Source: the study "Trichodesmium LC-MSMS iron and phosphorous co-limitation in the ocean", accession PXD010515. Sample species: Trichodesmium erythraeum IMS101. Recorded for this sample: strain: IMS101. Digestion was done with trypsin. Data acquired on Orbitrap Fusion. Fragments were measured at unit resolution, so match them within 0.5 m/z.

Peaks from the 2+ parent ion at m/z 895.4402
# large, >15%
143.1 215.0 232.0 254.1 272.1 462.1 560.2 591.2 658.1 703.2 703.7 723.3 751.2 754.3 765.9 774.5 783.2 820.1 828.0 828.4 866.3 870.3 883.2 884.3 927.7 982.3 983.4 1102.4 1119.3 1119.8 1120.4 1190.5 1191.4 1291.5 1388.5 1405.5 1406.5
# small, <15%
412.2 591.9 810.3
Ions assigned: 232.0 is y2 +GR; 462.1 is y4 +TE; 591.2 is y5 +E; 754.3 is y6 +Y; 883.2 is y7 +E; 982.3 is y8 +V; 1119.3 is y9 +H; 560.2 is y9++; 1190.5 is y10 +A; 1291.5 is y11 +T; 1405.5 is y12 +N; 703.2 is y12++; 810.3 is y14++ +TI; 272.1 is b3 +GIT; 215.0 is y2-NH3; 866.3 is y7-NH3; 1102.4 is y9-NH3; 1388.5 is y12-NH3; 254.1 is b3-H2O; 143.1 is a2; 884.3 is y7 isotope; 983.4 is y8 isotope; 1191.4 is y10 isotope; 1406.5 is y12 isotope
Top candidate: GITINTAHVEYETEGR, probability 99%
Monoisotopic mass: 1788.8642 Da
Precursor mass error: +0.9 ppm
Explained intensity: 71%
Protein's organism: Trichodesmium erythraeum
Neutral mass: 1788.866 Da
Order taken from the database: G1-I2, T13-E14, G15-R16